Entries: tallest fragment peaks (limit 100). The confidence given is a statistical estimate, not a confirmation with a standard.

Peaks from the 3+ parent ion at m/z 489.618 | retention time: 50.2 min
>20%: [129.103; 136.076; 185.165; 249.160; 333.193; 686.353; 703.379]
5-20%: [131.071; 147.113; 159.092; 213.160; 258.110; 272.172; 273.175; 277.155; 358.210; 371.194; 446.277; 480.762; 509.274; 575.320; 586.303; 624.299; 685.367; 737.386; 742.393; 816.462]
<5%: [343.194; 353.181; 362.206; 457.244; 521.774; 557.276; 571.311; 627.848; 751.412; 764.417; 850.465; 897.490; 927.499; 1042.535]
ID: VLLVDGKGVPMPNK
Confidence: confident, 99%
Could also be: nothing close
Mods: none
Formula: C66H115N17O18S
Explained intensity: 24%
Stretches of unproven order: V1-L2, G6-K7, P10-M11, P12-N13
Marked peaks: 147.113 is y_1 | 358.210 is y_3 | 586.303 is y_5 | 685.367 is y_6 | 343.194 is y_6^2 | 742.393 is y_7 | 927.499 is y_9 | 1042.535 is y_10 | 521.774 is y_10^2 | 571.311 is y_11^2 | 627.848 is y_12^2 | 213.160 is b_2 | 129.103 is y_1-18 | 185.165 is a_2

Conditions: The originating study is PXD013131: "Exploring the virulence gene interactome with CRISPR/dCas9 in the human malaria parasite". The material is from Plasmodium falciparum 3D7. Proteins were digested with trypsin. Mass spectrometer Q Exactive HF-X, fragmentation HCD.